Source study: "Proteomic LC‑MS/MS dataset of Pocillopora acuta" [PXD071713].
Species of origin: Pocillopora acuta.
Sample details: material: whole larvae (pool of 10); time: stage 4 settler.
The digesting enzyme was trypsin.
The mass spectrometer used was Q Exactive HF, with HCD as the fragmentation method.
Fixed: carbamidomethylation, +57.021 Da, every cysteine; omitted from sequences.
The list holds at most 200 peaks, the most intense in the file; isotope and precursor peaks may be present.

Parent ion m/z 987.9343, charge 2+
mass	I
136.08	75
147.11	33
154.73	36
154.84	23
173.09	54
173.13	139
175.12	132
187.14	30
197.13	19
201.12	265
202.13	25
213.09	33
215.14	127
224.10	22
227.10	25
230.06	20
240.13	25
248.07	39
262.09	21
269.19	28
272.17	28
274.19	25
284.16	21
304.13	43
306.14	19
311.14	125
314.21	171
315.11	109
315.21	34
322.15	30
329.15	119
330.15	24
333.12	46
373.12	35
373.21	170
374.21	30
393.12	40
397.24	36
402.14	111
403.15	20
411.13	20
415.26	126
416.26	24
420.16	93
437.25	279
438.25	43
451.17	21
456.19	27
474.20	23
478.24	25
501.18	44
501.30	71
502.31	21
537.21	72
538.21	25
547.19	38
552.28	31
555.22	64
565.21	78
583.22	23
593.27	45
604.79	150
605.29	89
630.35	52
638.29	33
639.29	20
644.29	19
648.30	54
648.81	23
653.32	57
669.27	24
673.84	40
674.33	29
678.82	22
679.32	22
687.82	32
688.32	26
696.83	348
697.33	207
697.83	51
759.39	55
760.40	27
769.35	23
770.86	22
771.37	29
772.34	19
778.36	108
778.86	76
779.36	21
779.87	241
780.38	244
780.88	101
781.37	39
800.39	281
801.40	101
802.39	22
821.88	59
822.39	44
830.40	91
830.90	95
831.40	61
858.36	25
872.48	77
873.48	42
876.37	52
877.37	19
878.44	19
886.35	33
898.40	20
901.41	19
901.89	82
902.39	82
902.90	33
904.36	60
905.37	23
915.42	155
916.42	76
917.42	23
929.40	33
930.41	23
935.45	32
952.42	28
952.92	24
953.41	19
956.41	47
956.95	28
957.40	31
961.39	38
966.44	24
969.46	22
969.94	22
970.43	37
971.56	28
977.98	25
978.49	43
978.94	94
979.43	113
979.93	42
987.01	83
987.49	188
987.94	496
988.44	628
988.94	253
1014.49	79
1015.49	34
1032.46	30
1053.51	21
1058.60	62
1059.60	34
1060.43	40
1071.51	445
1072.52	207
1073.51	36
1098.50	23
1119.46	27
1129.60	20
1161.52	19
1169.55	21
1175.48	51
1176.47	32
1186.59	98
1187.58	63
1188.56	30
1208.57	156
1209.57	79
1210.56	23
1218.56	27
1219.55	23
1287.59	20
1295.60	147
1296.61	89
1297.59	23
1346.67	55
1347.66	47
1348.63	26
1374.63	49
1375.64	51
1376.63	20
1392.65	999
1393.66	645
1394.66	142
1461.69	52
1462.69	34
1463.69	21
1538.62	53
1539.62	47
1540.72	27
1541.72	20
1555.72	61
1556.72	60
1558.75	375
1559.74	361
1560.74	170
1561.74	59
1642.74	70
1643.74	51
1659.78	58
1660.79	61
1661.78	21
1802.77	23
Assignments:
- 175.12: y1
- 274.19: y2
- 437.25: y3
- 552.28: y4
- 653.32: y5
- 800.39: y6
- 915.42: y7
- 1014.49: y8
- 1071.51: y9
- 1208.57: y10
- 604.79: y10^2
- 1295.60: y11
- 648.30: y11^2
- 1392.65: y12
- 696.83: y12^2
- 1555.72: y13
- 778.36: y13^2
- 1642.74: y14
- 821.88: y14^2
- 1802.77: y15
- 901.89: y15^2
- 952.42: y16^2
- 173.09: b2
- 333.12: b3
- 420.16: b4
- 583.22: b5
- 904.36: b8
- 961.39: b9
- 1175.48: b11
- 1538.62: b14
- 898.40: y7-17
- 1053.51: y9-18
- 1374.63: y12-18
- 1375.64: y12-17
- 687.82: y12-18^2
- 315.11: b3-18
- 402.14: b4-18
- 565.21: b5-18
- 886.35: b8-18
- 555.22: a5
- 876.37: a8
- 978.94: precursor-18^2
- 987.94: precursor^2
- 230.06: int(CS-18)
- 248.07: int(CS)
- 262.09: int(TC)
- 393.12: int(CSY-18)
- 411.13: int(CSY)
- 478.24: int(PSHGV)
- 593.27: int(PSHGVD)
- 136.08: immonium Y
- 403.15: b4-18 iso1
- 438.25: y3 iso1
- 605.29: y10^2 iso1
- 648.81: y11^2 iso1
- 688.32: y12-18^2 iso1
- 697.33: y12^2 iso1
- 697.83: y12^2 iso2
- 778.86: y13^2 iso1
- 779.36: y13^2 iso2
- 801.40: y6 iso1
- 802.39: y6 iso2
- 822.39: y14^2 iso1
- 877.37: a8 iso1
- 902.39: y15^2 iso1
- 916.42: y7 iso1
- 952.92: y16^2 iso1
- 979.43: precursor-18^2 iso1
- 979.93: precursor-18^2 iso2
- 988.44: precursor^2 iso1
- 988.94: precursor^2 iso2
- 1015.49: y8 iso1
- 1072.52: y9 iso1
- 1176.47: b11 iso1
- 1209.57: y10 iso1
- 1210.56: y10 iso2
- 1296.61: y11 iso1
- 1393.66: y12 iso1
- 1394.66: y12 iso2
- 1539.62: b14 iso1
- 1556.72: y13 iso1
- 1643.74: y14 iso1
Leading candidate: ATCSYPSHGVDFTDYVR (confident)
PTMs: only the fixed ones
Molecular formula: C86H123N23O29S
Share of listed intensity explained: 58%
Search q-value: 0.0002
Protein: Fibrinogen C-terminal domain-containing protein (pdam_00023543, A0A3M6TLC3)
Residues: 151-167
Residues whose order the peaks leave open: none